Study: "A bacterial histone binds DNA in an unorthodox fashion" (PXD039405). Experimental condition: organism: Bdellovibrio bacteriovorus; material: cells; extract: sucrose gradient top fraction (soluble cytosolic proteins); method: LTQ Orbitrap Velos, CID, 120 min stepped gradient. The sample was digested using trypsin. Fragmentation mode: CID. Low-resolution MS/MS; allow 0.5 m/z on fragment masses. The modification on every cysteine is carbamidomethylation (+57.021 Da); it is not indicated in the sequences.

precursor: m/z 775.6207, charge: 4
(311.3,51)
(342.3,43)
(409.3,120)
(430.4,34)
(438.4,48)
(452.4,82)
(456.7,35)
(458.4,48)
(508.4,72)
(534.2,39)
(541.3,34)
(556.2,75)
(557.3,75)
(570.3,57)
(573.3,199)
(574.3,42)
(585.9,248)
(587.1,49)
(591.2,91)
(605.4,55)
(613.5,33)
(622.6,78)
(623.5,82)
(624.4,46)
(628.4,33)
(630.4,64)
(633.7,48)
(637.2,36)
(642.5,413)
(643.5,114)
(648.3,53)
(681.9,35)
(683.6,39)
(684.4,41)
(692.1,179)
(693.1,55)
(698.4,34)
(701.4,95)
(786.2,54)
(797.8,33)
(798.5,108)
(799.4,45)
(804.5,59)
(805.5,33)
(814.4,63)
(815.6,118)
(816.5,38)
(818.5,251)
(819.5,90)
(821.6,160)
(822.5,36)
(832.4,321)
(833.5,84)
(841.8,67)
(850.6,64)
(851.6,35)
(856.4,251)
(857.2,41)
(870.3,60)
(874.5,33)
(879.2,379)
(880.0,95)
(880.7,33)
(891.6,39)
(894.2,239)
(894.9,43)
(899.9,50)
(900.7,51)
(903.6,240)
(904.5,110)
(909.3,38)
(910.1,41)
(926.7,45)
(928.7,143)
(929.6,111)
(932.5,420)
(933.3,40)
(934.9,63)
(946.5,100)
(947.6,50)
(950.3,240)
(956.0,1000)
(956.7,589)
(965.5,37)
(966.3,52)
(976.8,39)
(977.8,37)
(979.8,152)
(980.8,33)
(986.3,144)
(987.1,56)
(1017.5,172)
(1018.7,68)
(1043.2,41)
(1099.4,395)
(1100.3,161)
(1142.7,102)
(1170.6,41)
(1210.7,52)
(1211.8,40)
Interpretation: YAADLNRVPEDVDATSVIGNSNPAGM(ox)HNR
Match probability: 0.99
PTMs: oxidation on M26
Formula: C128H203N41O47S
Precursor mass error: +2.0 ppm
Share of listed intensity explained: 54%
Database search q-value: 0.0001
Protein match: Formiminoglutamase (B9G79_10855, A0A1Z3N989)
Protein positions: 80-108
Species: Bdellovibrio bacteriovorus
Observed mass: 3098.454 Da
Residues whose order the peaks leave open: D4-L5, P9-E10, A14-S16, G19-N22, A24-G25, M26-R29
Interpreted peaks: 956.0 [y27+++] | 956.7 [b18-H2O++] | 932.5 [y26+++] | 642.5 [y12++] | 1099.4 [y21++] | 879.2 [y17++] | 856.4 [y24+++] | 585.9 [y11++] | 903.6 [b8] | 573.3 [y4] | 692.1 [y13++] | 821.6 [y16++] | 979.8 [y28+++] | 986.3 [y19++] | 928.7 [y18++] | 409.3 [y3-NH3] | 904.5 [b8 M+1] | 798.5 [y7] | 1142.7 [b22-H2O++] | 701.4 [y6] | 452.4 [b8++] | 804.5 [b7] | 648.3 [b6] | 799.4 [y7 M+1] | 574.3 [y4 M+1] | 1170.6 [y11] | 534.2 [b5] | 805.5 [b7 M+1]